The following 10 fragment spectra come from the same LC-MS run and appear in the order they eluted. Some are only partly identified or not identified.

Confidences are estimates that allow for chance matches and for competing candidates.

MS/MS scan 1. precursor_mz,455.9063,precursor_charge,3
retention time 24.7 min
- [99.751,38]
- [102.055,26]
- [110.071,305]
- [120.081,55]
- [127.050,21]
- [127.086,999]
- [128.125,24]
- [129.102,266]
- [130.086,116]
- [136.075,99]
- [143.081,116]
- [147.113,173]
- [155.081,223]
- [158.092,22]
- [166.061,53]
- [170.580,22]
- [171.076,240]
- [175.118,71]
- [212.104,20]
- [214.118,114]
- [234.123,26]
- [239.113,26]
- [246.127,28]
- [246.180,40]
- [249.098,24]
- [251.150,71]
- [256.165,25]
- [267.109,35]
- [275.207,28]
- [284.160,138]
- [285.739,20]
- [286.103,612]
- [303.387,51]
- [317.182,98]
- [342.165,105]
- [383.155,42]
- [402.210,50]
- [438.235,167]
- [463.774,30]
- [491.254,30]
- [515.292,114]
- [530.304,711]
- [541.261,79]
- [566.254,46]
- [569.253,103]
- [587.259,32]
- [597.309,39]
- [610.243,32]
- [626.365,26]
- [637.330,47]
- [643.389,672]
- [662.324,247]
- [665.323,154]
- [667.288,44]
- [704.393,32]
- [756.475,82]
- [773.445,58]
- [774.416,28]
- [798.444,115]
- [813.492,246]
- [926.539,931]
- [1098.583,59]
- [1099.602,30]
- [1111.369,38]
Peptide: GPP[Oxidation]GDP[Oxidation]GLIGRP[Oxidation]GK
Estimated probability: 70%
Close rivals: GP[Oxidation]PGDP[Oxidation]GLIGRP[Oxidation]GK 5%
Localization is not certain.
Neutral mass: 1364.697 Da
Annotated peaks (top candidate):
127.086: a2+
926.539: y9+
530.304: y5+
643.389: y6+
286.103: P[Oxidation]GD internal
129.102: y1-H2O+
813.492: y8+
171.076: P[Oxidation]G internal
155.081: b2+
147.113: y1+
284.160: P[Oxidation]GL internal
143.081: P[Oxidation]G-CO internal
130.086: y1-NH3+
569.253: P[Oxidation]GDP[Oxidation]GL internal
317.182: y3+
756.475: y7+
1098.583: y11+
383.155: PP[Oxidation]GD internal
610.243: b7+
463.774: y9++
626.365: y6-NH3+

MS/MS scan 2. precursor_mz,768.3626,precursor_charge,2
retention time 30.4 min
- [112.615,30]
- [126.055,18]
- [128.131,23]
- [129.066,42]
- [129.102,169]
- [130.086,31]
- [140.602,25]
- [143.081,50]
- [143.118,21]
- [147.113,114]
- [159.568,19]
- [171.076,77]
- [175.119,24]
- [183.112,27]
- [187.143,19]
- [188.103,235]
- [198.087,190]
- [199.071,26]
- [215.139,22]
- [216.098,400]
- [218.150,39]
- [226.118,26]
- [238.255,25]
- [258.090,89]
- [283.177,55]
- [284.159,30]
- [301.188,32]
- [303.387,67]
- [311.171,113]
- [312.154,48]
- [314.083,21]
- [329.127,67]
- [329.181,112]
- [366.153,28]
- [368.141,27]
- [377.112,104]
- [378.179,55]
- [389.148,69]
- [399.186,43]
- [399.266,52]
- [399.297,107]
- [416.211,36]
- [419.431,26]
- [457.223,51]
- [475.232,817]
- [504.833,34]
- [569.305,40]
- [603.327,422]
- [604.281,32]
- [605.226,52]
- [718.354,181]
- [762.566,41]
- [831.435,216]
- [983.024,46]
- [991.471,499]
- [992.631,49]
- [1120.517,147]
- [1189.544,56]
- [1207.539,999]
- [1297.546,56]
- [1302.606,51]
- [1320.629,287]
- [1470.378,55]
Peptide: unassigned
Neutral mass: 1534.711 Da

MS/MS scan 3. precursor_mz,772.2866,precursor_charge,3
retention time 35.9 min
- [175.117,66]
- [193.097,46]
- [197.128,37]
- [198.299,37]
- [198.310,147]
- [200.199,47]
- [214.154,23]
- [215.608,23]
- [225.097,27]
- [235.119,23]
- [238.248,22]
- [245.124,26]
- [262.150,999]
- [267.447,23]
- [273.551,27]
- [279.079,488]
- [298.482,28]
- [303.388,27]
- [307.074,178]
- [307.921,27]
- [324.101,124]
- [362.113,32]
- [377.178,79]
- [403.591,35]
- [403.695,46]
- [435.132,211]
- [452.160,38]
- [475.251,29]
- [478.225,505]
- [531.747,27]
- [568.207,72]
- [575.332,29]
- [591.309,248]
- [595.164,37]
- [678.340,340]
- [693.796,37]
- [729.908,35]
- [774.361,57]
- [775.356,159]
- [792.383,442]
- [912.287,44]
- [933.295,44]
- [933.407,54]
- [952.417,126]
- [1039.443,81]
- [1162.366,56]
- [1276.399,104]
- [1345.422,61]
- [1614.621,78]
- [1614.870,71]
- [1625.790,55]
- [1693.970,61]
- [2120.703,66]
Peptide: C[Pyro-carbamidomethyl]YQC[Carbamidomethyl]NSHNDNSC[Carbamidomethyl]NSITDSR
Estimated probability: 75%
Neutral mass: 2313.838 Da
Annotated peaks:
262.150: y2+
478.225: y4+
279.079: a2+
792.383: y7+
678.340: y6+
591.309: y5+
435.132: b3+
307.074: b2+
775.356: y7-NH3+
952.417: y8+
1276.399: b10+
1039.443: y9+
377.178: y3+
175.117: y1+
1345.422: b11-H2O+
1162.366: b9+
933.295: b7+
452.160: YQC[Carbamidomethyl] internal
595.164: b4+
362.113: C[Carbamidomethyl]NS internal
225.097: SH internal
245.124: y2-NH3+

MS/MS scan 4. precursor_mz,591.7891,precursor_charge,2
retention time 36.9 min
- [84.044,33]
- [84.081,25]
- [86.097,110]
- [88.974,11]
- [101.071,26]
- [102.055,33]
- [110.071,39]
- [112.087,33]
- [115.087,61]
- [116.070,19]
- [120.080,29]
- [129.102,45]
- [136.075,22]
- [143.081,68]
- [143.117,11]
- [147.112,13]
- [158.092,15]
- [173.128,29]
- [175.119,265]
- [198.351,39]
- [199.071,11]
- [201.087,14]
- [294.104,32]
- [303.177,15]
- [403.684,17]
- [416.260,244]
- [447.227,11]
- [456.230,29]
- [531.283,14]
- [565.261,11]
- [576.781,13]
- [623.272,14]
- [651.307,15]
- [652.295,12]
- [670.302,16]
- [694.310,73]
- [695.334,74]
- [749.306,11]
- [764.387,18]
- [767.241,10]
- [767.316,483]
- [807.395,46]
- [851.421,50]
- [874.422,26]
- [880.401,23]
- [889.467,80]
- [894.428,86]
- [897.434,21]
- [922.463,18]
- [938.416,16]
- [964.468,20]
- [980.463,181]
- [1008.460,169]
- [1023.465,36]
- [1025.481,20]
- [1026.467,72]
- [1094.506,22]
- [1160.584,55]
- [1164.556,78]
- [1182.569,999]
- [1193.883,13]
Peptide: AAESLASDLQR and a sodium ion in place of a proton (+21.982 Da), position not fixed by the fragments
Estimated probability: 90%
Neutral mass: 1181.564 Da
Annotated peaks:
1182.569: precursor+
767.316: b8+
175.119: y1+
416.260: y3+
980.463: a10+
1008.460: b10+
86.097: immonium L/I
889.467: y8+
143.081: b2+
115.087: a2+
1023.465: y9-NH3+
84.044: immonium Q-NH3
112.087: immonium R-NH3
294.104: b3+
101.071: immonium Q
880.401: b9+
1094.506: y10-NH3+
303.177: y2+
158.092: y1-NH3+
531.283: y4+
652.295: b7+
565.261: b6+
749.306: b8-H2O+

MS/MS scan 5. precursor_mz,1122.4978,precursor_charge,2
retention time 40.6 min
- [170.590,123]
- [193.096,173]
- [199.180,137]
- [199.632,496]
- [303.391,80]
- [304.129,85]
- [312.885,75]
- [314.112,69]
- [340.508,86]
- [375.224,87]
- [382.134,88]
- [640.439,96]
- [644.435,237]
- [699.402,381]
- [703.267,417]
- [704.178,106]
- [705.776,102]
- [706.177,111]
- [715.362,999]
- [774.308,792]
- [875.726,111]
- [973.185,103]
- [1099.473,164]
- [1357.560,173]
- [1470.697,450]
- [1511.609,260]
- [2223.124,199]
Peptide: [Carbamidomethyl]-YTEHDAPIDEEATPNELDK
Estimated probability: 25%
Close rivals: YTEH[Carbamidomethyl]DAPIDEEATPNELDK 5%
Localization is not certain.
Neutral mass: 2242.981 Da
Annotated peaks (top candidate):
715.362: y6+
774.308: b6+
1470.697: y13+
703.267: b5+
1511.609: b13-H2O+
193.096: a1+
1357.560: b11+
1099.473: b9+
382.134: EHD internal
375.224: y3+
304.129: b2-H2O+

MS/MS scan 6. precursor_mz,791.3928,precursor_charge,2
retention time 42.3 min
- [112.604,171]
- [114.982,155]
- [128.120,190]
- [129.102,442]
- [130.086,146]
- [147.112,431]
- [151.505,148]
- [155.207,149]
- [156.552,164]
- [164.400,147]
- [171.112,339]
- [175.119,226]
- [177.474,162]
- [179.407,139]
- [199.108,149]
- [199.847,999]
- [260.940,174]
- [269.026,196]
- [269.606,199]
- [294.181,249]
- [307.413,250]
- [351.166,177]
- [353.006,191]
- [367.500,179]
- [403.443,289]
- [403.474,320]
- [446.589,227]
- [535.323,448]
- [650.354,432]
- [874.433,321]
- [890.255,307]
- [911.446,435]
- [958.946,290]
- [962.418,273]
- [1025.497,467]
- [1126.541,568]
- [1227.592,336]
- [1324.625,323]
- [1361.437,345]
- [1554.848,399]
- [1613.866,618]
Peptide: LGSPTTNSSSN[Deamidated]QLFK
Estimated probability: 95%
Precursor error: +1.8 ppm; Source protein: Rab GTPase domain-containing protein (A0A3Q0KDD7); Neutral mass: 1580.771 Da
Annotated peaks:
1126.541: y10+
1025.497: y9+
535.323: y4+
129.102: y1-H2O+
911.446: y8+
650.354: y5+
147.112: y1+
171.112: b2+
1227.592: y11+
1324.625: y12+
294.181: y2+
130.086: y1-NH3+

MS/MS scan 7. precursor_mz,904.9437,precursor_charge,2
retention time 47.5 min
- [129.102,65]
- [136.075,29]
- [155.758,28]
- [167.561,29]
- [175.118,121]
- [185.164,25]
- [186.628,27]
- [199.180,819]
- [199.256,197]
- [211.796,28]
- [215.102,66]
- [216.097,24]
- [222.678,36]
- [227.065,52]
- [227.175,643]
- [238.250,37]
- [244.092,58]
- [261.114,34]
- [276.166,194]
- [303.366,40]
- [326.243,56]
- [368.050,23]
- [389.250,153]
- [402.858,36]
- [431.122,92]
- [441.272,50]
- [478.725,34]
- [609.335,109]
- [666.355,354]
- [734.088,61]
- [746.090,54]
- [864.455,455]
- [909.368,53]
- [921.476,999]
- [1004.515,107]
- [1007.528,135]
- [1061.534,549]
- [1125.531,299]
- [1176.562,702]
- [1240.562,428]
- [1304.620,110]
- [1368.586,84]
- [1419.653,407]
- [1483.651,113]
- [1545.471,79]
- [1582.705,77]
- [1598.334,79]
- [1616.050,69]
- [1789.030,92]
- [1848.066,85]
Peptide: IIVDQN[Deamidated]GM[Oxidation]GPTGGYITR
Estimated probability: 99%
Precursor error: -2.5 ppm; Neutral mass: 1807.873 Da
Annotated peaks:
921.476: y9+
199.180: a2+
1176.562: y12-CH4SO+
227.175: b2+
1061.534: y11-CH4SO+
864.455: y8+
1240.562: y12+
1419.653: y14-CH4SO+
666.355: y6+
1125.531: y11+
276.166: y2+
389.250: y3+
175.118: y1+
1483.651: y14+
1304.620: y13-CH4SO+
609.335: y5+
1004.515: y10-CH4SO+
1582.705: y15+
215.102: VD internal
244.092: DQ internal
326.243: b3+
441.272: b4+
136.075: immonium Y
216.097: TGG internal

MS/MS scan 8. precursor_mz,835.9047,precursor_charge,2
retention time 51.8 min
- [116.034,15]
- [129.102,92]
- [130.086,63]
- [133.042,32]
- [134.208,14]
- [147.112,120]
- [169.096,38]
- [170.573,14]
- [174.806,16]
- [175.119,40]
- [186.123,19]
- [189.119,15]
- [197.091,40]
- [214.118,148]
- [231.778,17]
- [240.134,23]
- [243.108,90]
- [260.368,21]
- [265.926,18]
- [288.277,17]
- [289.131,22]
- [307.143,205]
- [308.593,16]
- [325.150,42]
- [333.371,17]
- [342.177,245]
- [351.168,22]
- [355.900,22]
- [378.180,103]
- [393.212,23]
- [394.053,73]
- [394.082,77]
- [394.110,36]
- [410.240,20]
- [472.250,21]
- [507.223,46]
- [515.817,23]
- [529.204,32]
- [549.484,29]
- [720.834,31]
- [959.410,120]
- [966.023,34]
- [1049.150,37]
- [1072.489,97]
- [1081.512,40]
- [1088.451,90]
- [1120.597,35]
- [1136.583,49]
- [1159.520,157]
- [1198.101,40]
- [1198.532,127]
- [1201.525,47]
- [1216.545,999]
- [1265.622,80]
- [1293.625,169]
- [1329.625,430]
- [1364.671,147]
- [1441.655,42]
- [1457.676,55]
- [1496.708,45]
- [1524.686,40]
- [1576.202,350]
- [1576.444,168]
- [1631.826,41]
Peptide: VNQIGSLTESIEAC[Carbamidomethyl]K with a sodium ion in place of a proton (+21.982 Da) (unlocalised)
Estimated probability: 90%
Neutral mass: 1669.795 Da
Annotated peaks:
1216.545: y11+
1329.625: y12+
342.177: b3+
307.143: y2+
1293.625: b12+
1159.520: y10+
214.118: b2+
1364.671: b13+
1198.532: y11-H2O+
147.112: y1+
959.410: y8+
378.180: y3+
1072.489: y9+
129.102: y1-H2O+
243.108: NQ internal
130.086: y1-NH3+
1457.676: y13+
507.223: y4+
325.150: b3-NH3+
197.091: b2-NH3+
1524.686: b14+
133.042: immonium C(cam)
720.834: y13-NH3++
289.131: y2-H2O+
186.123: a2+

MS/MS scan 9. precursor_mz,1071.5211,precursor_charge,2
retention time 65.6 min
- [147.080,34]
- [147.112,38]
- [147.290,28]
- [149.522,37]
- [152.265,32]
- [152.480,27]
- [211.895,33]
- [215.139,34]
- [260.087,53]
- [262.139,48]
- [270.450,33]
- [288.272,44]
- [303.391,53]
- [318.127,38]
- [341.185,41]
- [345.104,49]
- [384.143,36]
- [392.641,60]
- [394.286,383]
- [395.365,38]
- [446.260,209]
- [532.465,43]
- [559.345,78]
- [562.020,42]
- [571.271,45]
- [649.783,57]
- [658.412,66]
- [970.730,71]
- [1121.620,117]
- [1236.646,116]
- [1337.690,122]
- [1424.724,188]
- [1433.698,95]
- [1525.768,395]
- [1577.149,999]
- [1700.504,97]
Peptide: TEN[Deamidated]GTLTSTDYTQAVIALDK
Estimated probability: 90%
Precursor error: -4.6 ppm; Neutral mass: 2141.028 Da
Annotated peaks:
1525.768: y14+
446.260: y4+
1424.724: y13+
1337.690: y12+
1121.620: y10+
1236.646: y11+
559.345: y5+
658.412: y6+
262.139: y2+
318.127: a3+
147.112: y1+

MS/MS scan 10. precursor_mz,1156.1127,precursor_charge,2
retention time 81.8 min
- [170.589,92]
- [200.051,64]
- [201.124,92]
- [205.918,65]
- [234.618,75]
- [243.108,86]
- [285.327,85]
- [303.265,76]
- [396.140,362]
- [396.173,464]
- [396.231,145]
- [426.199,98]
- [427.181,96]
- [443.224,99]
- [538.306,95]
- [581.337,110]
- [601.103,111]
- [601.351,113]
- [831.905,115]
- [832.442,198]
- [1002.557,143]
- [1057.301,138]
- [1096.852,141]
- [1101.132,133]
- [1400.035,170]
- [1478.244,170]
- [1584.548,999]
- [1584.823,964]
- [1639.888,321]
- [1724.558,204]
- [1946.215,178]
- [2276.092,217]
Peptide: SLGNAIDPVDVINGISLEDLQK at M+1
Estimated probability: 60%
Neutral mass: 2310.211 Da (M+1 peak)
Annotated peaks:
1639.888: y15+
832.442: y7+
1002.557: y9+
443.224: b5+
426.199: b5-NH3+
538.306: b6-H2O+
201.124: b2+

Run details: Species: Schistosoma mansoni. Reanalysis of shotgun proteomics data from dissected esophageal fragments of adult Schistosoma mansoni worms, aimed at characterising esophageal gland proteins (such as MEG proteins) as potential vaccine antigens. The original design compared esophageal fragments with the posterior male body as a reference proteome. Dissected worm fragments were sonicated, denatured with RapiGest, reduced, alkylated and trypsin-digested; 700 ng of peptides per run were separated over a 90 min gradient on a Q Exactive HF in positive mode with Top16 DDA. Experimental condition: material: esophageal fragment of adult worm; time: adult, 45 days after mouse infection. Proteolytic enzyme: trypsin. The peptides were measured on Q Exactive HF.